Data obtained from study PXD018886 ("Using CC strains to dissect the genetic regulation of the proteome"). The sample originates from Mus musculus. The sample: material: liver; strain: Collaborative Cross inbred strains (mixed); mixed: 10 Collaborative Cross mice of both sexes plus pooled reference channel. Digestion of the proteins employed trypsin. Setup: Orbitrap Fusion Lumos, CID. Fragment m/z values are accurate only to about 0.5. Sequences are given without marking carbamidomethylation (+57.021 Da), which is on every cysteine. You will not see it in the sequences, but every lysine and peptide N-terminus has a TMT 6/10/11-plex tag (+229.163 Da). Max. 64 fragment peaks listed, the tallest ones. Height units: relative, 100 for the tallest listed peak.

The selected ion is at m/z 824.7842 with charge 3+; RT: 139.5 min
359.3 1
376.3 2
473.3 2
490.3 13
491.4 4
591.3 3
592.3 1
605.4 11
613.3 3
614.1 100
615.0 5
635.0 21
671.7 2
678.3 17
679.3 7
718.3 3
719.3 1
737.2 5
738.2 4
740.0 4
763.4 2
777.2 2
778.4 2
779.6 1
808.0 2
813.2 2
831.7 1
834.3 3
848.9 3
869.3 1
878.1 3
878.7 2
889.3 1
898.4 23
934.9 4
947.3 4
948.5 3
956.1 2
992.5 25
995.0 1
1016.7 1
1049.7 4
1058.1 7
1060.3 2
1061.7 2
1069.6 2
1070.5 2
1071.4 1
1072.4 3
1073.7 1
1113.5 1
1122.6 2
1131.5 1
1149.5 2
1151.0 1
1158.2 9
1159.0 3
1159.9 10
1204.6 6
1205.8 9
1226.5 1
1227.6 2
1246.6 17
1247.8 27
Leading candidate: unknown